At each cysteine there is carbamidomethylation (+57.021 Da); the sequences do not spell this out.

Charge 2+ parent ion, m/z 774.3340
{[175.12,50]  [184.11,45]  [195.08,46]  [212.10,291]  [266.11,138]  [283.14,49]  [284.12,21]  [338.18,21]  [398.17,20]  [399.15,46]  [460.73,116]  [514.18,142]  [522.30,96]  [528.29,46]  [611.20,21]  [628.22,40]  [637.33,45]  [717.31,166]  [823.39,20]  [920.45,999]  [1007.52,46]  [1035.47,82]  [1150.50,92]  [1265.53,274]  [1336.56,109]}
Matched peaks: 175.12 = y(1)+, 184.11 = a(2)+, 195.08 = b(2)-NH3+, 212.10 = b(2)+, 266.11 = b(3)-NH3+, 283.14 = b(3)+, 284.12 = int PAD, 338.18 = y(2)+, 398.17 = b(4)+, 399.15 = int PADD, 460.73 = y(8)++, 514.18 = int PADDD, 522.30 = y(4)+, 611.20 = b(6)-NH3+, 628.22 = b(6)+, 637.33 = y(5)+, 717.31 = y(13)++, 823.39 = y(7)+, 920.45 = y(8)+, 1035.47 = y(9)+, 1150.50 = y(10)+, 1265.53 = y(11)+, 1336.56 = y(12)+
Leading candidate: NPADDDPGEDALYR
Probability correct: 99%
Also possible: none in contention
PTMs: none
Monoisotopic mass: 1546.6536 Da
Error: -0.1 ppm
Matched intensity: 97%
Cleavages seen: 11 of 13
Protein match: Lon protease (lon-II, Q88KI8)
Location: 53-66
Organism: Pseudomonas putida
Order not fixed by the main ion series: G8-E9, A11-L12

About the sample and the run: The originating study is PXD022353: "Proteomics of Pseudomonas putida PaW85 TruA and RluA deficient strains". Sample from Pseudomonas putida KT2440. Experimental condition: strain: PaW85 (KT2440 isogenic); material: whole cells; genotype: wild type; medium: M9 glucose + casamino acids; time: mid-log phase. Digestion enzyme: trypsin. MS used: LTQ Orbitrap XL.